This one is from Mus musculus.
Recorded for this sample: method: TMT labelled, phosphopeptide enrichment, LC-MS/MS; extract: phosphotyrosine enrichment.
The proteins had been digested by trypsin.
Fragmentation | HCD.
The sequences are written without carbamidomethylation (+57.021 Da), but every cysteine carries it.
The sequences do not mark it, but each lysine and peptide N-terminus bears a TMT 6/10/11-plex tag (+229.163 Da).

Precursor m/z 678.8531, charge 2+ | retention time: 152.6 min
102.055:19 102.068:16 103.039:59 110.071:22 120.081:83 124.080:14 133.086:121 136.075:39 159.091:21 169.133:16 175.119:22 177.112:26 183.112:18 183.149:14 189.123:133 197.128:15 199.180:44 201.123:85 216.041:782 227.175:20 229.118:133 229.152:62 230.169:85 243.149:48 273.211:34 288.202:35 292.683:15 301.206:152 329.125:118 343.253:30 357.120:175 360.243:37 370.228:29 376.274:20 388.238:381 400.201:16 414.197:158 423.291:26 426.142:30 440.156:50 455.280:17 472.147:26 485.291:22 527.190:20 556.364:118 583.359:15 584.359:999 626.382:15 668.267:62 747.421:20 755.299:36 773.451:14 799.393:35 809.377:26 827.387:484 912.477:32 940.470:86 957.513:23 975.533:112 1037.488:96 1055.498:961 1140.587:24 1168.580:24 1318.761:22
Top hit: ASPVY(+79.97)LDILG
Posterior probability: 0.99
Mods: phosphorylation on Y5
Molecular formula: C57[13C]4H99N11[15N]O20P
Theoretical neutral mass: 1355.6941 Da
Precursor error: -1.8 ppm
Cleavages seen: 8 of 9
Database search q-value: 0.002
Protein: BDNF/NT-3 growth factors receptor (Ntrk2, P15209)
Residues: 812-821
Protein's organism: Mus musculus
Peak annotations:
m/z 136.075: Y immonium
m/z 169.133: PV-CO internal
m/z 189.123: y(2)
m/z 197.128: PV internal
m/z 199.180: IL-CO internal
m/z 201.123: LD-CO internal
m/z 216.041: Y(ph) immonium
m/z 227.175: IL internal
m/z 229.118: LD internal
m/z 230.169: cleaved tag
m/z 273.211: a(1)
m/z 301.206: b(1)
m/z 329.125: Y(+79.97)L-CO internal
m/z 357.120: Y(+79.97)L internal
m/z 360.243: a(2)
m/z 370.228: b(2)-H2O
m/z 388.238: b(2)
m/z 440.156: PVY(+79.97) internal
m/z 472.147: Y(+79.97)LD internal
m/z 485.291: b(3)
m/z 527.190: SPVY(+79.97) internal
m/z 556.364: a(4)
m/z 584.359: b(4)
m/z 668.267: PVY(+79.97)LD internal
m/z 799.393: a(5)
m/z 809.377: b(5)-H2O
m/z 827.387: b(5)
m/z 912.477: a(6)
m/z 940.470: b(6)
m/z 1037.488: b(7)-H2O
m/z 1055.498: b(7)
m/z 1140.587: a(8)
m/z 1168.580: b(8)